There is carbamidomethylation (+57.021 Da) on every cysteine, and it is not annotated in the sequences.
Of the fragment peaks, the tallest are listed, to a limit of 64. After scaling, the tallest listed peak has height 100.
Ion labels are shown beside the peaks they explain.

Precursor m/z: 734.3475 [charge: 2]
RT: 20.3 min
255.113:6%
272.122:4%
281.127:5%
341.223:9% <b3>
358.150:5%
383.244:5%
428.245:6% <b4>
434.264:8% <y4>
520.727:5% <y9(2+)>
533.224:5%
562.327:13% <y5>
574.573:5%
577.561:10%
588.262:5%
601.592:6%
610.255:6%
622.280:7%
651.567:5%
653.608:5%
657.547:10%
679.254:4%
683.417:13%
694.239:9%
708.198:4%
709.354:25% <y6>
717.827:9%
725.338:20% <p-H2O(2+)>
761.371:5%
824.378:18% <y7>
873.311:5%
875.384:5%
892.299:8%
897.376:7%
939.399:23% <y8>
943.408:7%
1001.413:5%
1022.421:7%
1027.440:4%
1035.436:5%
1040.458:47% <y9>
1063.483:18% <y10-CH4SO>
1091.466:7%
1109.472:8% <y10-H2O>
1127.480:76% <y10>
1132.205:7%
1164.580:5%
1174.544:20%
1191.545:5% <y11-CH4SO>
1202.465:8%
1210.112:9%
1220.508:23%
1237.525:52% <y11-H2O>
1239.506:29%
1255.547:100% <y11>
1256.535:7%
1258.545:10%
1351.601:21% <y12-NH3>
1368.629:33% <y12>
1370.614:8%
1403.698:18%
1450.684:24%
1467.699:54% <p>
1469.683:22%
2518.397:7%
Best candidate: VLQSTDDM(+15.99)QSLSK - confident
Modifications: oxidation on M8; Chemical formula: C59H102N16O25S; Calculated mass: 1466.6923 Da; Bonds covered: 9 of 12; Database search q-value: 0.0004; Neutral mass: 1466.680 Da

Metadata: Enzyme: trypsin. Note that the instrument was timsTOF Pro.